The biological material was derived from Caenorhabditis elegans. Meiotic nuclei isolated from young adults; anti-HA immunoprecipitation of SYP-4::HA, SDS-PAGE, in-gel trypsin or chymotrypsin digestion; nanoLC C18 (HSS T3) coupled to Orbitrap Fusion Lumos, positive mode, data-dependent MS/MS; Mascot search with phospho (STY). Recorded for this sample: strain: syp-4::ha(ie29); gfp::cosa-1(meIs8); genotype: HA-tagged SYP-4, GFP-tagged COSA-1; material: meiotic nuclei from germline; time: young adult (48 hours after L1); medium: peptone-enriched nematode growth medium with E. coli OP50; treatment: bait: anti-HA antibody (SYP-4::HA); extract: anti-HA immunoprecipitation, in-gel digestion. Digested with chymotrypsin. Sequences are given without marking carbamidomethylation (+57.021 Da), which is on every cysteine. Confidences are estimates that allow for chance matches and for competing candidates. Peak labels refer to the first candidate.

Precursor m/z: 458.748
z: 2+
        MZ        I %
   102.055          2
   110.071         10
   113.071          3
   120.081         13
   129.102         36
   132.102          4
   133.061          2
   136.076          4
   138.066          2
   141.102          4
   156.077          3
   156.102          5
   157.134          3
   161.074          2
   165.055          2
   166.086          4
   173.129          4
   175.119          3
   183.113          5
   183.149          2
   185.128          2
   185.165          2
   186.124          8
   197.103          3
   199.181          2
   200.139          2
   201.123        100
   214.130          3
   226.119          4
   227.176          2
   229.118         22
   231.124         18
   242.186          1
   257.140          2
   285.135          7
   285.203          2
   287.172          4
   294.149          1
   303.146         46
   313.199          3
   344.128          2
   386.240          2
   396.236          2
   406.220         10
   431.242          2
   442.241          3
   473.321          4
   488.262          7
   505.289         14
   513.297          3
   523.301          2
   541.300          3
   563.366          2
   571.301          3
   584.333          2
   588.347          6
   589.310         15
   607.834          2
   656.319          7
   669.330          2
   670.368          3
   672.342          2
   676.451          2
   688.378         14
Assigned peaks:
Imm-H	110.07
Imm-F	120.08
y1	166.09
int(GK)	186.12
a2	201.12
b2	229.12
y2-H2O	285.14
int(TGK)	287.17
y2	303.15
int(VTGK)	386.24
y3	431.24
y4	488.26
y5-H2O	571.30
y5	589.31
y6-H2O	670.37
y6	688.38
Possible identities:
1. DIVTGKHF (very strong)
Modifications: none
Elemental formula: C42H65N11O12
Monoisotopic mass: 915.4814 Da
Intensity explained: 56%
Cleavages seen: 6 of 7
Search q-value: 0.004
Source protein: Adenosylhomocysteinase (ahcy-1, P27604)
Protein positions: 282-289
Precursor neutral mass: 915.481 Da
Peptide ends: one end was not made by the enzyme